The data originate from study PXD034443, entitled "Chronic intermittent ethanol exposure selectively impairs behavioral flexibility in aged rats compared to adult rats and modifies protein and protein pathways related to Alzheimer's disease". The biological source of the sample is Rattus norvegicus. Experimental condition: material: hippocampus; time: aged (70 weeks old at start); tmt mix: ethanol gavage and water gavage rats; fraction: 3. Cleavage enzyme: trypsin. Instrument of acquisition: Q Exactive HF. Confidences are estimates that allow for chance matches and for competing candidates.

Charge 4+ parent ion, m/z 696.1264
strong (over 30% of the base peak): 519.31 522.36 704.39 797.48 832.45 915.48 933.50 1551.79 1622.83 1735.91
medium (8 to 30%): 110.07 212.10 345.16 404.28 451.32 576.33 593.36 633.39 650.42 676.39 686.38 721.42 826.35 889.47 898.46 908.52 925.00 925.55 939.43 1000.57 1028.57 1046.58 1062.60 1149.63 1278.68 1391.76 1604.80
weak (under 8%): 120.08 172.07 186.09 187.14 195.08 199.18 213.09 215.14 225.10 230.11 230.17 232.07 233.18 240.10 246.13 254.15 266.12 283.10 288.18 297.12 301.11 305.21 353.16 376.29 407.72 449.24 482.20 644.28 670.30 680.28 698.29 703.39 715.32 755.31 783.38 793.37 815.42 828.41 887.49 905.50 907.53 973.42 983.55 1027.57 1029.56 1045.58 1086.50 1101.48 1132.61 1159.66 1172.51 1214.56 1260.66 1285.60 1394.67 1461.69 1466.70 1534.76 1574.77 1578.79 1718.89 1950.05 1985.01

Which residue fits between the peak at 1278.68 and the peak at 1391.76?
The spacing of 113.08 matches leucine or isoleucine (L/I), whose residue mass is 113.08.

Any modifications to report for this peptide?
Yep: a TMTpro tag on the N-terminus, carbamidomethylation on C10 and a TMTpro tag on K19.

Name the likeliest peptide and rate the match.
[+304.2071]-VDGQQTIIAC[+57.0215]IESHQFQAK[+304.2071]
Posterior probability: 99%

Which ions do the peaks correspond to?
m/z 915.48: b6-H2O
m/z 704.39: b4
m/z 933.50: b6
m/z 1735.91: y12
m/z 1622.83: y11
m/z 797.48: y4
m/z 832.45: b5
m/z 522.36: y2
m/z 519.31: b2
m/z 1551.79: y10
m/z 404.28: b1
m/z 451.32: y1
m/z 576.33: b3
m/z 925.55: y5
m/z 1062.60: y6
m/z 650.42: y3
m/z 1149.63: y7
m/z 1278.68: y8
m/z 1028.57: b7-H2O
m/z 212.10: int QT-H2O
m/z 1046.58: b7
m/z 686.38: b4-H2O
m/z 1391.76: y9
m/z 1604.80: y11-H2O
m/z 345.16: int IAC[+57.0215]
m/z 676.39: a4
m/z 110.07: immonium H
m/z 908.52: y5-NH3
m/z 925.00: y13++
m/z 633.39: y3-NH3
m/z 1718.89: y12-NH3
m/z 1534.76: y10-NH3
m/z 1950.05: y14
m/z 1260.66: y8-H2O
m/z 187.14: int TI-CO
m/z 1985.01: b15
m/z 232.07: int AC[+57.0215]
m/z 186.09: int GQ
m/z 305.21: cleaved tag
m/z 353.16: int SHQ
m/z 120.08: immonium F
m/z 225.10: int SH
m/z 1159.66: b8
m/z 905.50: a6
m/z 301.11: int DGQ
m/z 266.12: int HQ
m/z 1029.56: b7-NH3
m/z 215.14: int TI
m/z 815.42: b5-NH3
m/z 230.11: int QT
m/z 1045.58: y6-NH3
m/z 376.29: a1
m/z 482.20: int ESHQ
m/z 1132.61: y7-NH3

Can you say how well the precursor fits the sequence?
Error in ppm: -0.4 (calculated m/z 696.1267).